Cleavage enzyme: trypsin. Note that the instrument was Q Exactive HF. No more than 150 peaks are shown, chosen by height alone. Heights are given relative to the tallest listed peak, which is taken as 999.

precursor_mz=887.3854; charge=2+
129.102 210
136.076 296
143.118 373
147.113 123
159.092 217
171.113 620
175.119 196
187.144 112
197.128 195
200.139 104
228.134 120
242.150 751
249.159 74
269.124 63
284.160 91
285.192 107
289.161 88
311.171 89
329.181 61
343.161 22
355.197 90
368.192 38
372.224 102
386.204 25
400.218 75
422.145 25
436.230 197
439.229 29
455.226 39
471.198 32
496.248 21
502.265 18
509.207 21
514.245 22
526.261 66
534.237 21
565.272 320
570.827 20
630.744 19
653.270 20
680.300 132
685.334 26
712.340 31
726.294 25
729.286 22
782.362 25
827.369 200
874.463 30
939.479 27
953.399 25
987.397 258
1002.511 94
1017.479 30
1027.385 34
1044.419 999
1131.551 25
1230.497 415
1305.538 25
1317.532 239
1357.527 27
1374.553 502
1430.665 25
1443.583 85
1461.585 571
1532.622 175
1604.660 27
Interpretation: GLAASGSWGC[+57.0215]FDEFNR (confidence 0.99)
Modified residues: carbamidomethylation on C10
Molecular formula: C77H108N22O25S
Mass error: -0.8 ppm
Bond coverage: 14 of 15
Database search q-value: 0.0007
Measured neutral mass: 1772.756 Da
Peak identities: 175.12 = y1+, 289.16 = y2+, 436.23 = y3+, 565.27 = y4+, 680.30 = y5+, 827.37 = y6+, 987.40 = y7+, 1044.42 = y8+, 1230.50 = y9+, 1317.53 = y10+, 1374.55 = y11+, 1461.59 = y12+, 1532.62 = y13+, 171.11 = b2+, 242.15 = b3+, 400.22 = b5+, 1027.39 = y8-NH3+, 1357.53 = y11-NH3+, 1443.58 = y12-H2O+, 439.23 = b6-H2O+, 526.26 = b7-H2O+, 712.34 = b8-H2O+, 143.12 = a2+, 372.22 = a5+, 159.09 = imm W